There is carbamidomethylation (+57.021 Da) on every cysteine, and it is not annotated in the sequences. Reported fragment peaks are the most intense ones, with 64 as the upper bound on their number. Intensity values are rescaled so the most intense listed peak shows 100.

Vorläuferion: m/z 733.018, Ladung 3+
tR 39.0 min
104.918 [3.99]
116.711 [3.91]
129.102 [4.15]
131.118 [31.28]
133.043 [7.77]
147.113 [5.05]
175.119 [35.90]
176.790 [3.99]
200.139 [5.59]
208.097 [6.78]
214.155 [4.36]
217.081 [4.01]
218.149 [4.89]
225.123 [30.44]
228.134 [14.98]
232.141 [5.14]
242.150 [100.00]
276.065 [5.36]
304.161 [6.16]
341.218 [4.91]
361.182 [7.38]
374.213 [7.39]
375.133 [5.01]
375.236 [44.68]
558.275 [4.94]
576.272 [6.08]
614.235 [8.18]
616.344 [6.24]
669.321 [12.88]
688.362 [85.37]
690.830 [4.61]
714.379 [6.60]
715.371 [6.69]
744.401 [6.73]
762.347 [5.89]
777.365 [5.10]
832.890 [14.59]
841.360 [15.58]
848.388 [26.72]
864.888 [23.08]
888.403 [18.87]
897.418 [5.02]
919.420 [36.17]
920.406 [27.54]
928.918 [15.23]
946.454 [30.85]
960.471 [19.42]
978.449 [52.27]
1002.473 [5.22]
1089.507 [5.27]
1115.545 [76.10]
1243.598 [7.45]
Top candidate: IQVQGM[+15.9949]GSHQPVASNATNEGR (confidence 99%)
Calculated monoisotopic mass: 2196.0342 Da; Explained intensity: 60%; Bond coverage: 12 of 20; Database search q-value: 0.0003; Stretches of unproven order: I1-Q2, G5-S8, P11-V12, S14-A16, T17-N18
Labelled peaks:
175.119 y1
200.139 int. QV-CO
214.155 a2
225.123 b2-NH3
228.134 int. QV
232.141 y2
242.150 b2
341.218 b3
361.182 y3
558.275 y11++
576.272 y5
690.830 y13++
832.890 y17-CH4SO++
848.388 y8
864.888 y17++
919.420 y9
920.406 y18-NH3++
928.918 y18++
946.454 y19-CH4SO++
978.449 y19++
1115.545 y11
1243.598 y12

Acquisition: Cleaved with trypsin. The mass spectrometer used for acquisition was Q Exactive HF.